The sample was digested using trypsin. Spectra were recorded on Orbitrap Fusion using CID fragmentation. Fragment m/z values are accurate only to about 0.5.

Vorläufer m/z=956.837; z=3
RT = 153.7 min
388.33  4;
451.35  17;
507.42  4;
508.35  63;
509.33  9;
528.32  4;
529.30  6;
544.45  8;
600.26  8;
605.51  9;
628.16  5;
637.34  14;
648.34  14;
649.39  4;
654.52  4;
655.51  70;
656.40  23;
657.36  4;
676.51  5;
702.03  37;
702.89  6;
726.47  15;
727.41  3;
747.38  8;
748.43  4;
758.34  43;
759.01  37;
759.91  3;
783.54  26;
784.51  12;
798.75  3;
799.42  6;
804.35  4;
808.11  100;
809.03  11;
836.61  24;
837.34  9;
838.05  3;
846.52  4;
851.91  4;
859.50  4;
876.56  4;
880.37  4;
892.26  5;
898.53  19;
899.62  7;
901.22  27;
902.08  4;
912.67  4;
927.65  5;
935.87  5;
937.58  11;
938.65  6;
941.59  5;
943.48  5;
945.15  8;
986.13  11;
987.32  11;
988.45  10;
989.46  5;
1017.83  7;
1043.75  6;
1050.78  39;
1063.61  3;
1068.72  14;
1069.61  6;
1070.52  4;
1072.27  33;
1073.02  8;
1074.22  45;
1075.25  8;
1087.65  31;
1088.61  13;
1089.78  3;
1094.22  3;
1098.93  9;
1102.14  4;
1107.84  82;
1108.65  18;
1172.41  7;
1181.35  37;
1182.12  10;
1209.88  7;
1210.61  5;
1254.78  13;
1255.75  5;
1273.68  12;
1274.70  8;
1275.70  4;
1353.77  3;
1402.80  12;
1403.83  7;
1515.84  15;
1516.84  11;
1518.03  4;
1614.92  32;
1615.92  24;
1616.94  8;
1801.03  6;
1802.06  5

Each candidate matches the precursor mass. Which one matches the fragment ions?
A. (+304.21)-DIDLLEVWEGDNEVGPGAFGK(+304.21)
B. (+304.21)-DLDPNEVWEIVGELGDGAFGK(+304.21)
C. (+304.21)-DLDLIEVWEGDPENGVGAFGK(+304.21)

Candidate B.

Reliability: high
Ions assigned: 451.35 (y1) | 508.35 (y2) | 655.51 (y3) | 726.47 (y4) | 783.54 (y5) | 898.53 (y6) | 1068.72 (y8) | 1254.78 (y10) | 1353.77 (y11) | 648.34 (b3) | 859.50 (b5) | 1087.65 (b7) | 1273.68 (b8) | 1402.80 (b9) | 702.03 (b9++) | 1515.84 (b10) | 758.34 (b10++) | 1614.92 (b11) | 808.11 (b11++) | 836.61 (b12++) | 1801.03 (b13) | 901.22 (b13++) | 986.13 (b15++) | 1043.75 (b16++) | 1072.27 (b17++) | 1107.84 (b18++) | 1181.35 (b19++) | 1209.88 (b20++) | 937.58 (y7-H2O) | 1102.14 (y18-H2O++) | 637.34 (b8++ or y3-H2O) | 509.33 (y2 iso1) | 649.39 (b3 iso1) | 656.40 (y3 iso1) | 784.51 (y5 iso1) | 899.62 (y6 iso1) | 938.65 (y7-H2O iso1) | 1088.61 (b7 iso1) | 1274.70 (b8 iso1) | 1403.83 (b9 iso1) | 1516.84 (b10 iso1) | 1615.92 (b11 iso1) | 1802.06 (b13 iso1)